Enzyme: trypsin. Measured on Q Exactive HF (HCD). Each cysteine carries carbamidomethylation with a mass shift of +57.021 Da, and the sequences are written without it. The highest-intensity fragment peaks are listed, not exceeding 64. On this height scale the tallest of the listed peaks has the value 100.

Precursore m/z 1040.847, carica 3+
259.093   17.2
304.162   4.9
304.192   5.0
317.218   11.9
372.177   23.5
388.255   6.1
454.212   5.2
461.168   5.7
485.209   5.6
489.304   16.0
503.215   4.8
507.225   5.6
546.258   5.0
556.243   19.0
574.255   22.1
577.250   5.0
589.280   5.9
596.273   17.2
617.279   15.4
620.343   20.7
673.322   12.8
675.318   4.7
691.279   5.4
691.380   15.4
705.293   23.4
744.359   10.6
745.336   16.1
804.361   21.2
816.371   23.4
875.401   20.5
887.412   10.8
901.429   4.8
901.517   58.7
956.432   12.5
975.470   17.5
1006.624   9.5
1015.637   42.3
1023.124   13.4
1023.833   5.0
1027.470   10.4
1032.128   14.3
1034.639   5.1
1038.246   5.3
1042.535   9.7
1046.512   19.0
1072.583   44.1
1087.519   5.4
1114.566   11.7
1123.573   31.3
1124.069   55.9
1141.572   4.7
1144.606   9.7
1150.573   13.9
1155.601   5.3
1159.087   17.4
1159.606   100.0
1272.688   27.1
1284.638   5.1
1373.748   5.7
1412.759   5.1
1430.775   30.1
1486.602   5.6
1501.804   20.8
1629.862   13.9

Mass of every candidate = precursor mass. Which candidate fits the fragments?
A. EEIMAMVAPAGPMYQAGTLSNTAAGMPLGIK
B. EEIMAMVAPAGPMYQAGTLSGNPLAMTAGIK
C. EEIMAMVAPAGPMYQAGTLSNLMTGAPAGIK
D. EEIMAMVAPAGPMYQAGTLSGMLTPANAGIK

Choice B (EEIMAMVAPAGPMYQAGTLSGNPLAMTAGIK). b and y ions that find a matching peak: 17 for A, 22 for B, 18 for C and 18 for D.

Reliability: secure
Fragment ions: 259.093 b2, 317.218 y3, 372.177 b3, 388.255 y4, 454.212 int. PAGPM, 485.209 b4-H2O, 489.304 y5, 503.215 b4, 546.258 a5, 556.243 b5-H2O, 574.255 b5, 617.279 int. PAGPMY, 620.343 y6, 691.380 y7, 705.293 b6, 804.361 b7, 875.401 b8, 901.517 y9, 1072.583 y11, 1114.566 y23-H2O^2, 1123.573 y23^2, 1124.069 y23^2 isotope, 1150.573 y24-NH3^2, 1159.087 y24^2, 1159.606 y12, 1272.688 y13, 1373.748 y14, 1412.759 y15-H2O, 1430.775 y15, 1501.804 y16, 1629.862 y17